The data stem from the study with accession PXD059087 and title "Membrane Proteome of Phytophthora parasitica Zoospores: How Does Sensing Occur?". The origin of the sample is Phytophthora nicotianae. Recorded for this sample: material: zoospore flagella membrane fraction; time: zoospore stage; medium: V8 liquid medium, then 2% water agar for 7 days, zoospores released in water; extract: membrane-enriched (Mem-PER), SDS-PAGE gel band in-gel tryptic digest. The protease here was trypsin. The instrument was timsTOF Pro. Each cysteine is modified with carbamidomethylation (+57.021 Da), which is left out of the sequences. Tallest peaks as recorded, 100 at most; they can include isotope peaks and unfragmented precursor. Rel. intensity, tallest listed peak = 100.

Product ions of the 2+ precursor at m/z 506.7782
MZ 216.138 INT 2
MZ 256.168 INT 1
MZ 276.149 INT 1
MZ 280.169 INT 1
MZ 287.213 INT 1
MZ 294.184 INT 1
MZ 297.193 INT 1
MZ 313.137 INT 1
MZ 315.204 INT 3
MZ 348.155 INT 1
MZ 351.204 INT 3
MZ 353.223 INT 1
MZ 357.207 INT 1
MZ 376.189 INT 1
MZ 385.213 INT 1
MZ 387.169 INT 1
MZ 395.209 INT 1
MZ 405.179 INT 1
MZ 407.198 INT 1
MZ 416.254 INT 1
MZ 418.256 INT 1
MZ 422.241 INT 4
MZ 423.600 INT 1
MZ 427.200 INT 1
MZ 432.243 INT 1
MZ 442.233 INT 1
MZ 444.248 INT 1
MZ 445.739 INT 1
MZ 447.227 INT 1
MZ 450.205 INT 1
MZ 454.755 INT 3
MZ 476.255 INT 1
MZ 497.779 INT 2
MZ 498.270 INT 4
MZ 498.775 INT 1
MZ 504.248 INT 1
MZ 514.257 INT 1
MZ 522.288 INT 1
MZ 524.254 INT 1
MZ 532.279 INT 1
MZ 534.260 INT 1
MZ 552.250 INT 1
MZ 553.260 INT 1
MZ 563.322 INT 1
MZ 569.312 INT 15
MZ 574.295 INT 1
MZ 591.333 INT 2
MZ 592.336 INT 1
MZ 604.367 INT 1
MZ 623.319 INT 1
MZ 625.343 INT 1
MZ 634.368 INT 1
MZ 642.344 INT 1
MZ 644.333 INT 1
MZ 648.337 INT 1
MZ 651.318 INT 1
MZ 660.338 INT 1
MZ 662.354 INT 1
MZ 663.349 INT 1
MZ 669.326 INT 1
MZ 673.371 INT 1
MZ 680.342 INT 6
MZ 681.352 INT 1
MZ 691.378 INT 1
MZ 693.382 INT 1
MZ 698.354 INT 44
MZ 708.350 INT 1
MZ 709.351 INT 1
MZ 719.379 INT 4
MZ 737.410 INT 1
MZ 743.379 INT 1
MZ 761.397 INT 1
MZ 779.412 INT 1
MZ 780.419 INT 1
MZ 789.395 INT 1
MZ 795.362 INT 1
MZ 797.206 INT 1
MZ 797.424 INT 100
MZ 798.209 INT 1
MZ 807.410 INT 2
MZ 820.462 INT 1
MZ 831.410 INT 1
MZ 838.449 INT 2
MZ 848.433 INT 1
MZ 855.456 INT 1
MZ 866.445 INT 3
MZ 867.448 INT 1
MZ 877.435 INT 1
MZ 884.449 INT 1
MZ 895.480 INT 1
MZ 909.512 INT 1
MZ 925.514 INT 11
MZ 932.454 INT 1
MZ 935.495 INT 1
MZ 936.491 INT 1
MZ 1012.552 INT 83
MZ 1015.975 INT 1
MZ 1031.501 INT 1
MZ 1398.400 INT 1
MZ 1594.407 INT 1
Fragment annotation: y2 +FK 294.184, y3 +G 351.204, y4 +A 422.241, y5 +F 569.312, y6 +E 698.354, y7 +V 797.424, y8 +K 925.514, b2 +SK 216.138, b3 +V 315.204, b4 +E 444.248, b6 +FA 662.354, b7 +G 719.379, b8 +F 866.445, y6-H2O 680.342, y7-H2O 779.412, y8-NH3 2+ 454.755, b3-H2O 297.193, b5-NH3 574.295, b8-H2O 848.433, a3 287.213, a4 416.254, a7 691.378, a8 838.449, precursor-H2O 2+ 497.779, precursor-NH3 2+ 498.270, precursor 1012.552, internal-EFA 348.155, internal-VEF 376.189, internal-EFAG 405.179, internal-VEFA 447.227, precursor-NH3 2+ M+1 498.775, y7-H2O M+1 780.419, b8 M+1 867.448
Interpretation: SKVEFAGFK 99%
Mods: none
Molecular formula: C48H73N11O13
Calculated mass: 1011.5389 Da
Error: +2.9 ppm
Matched intensity: 88%
Cleavages seen: 8 of 8
Precursor neutral mass: 1011.542 Da
Residues the ladder does not order: none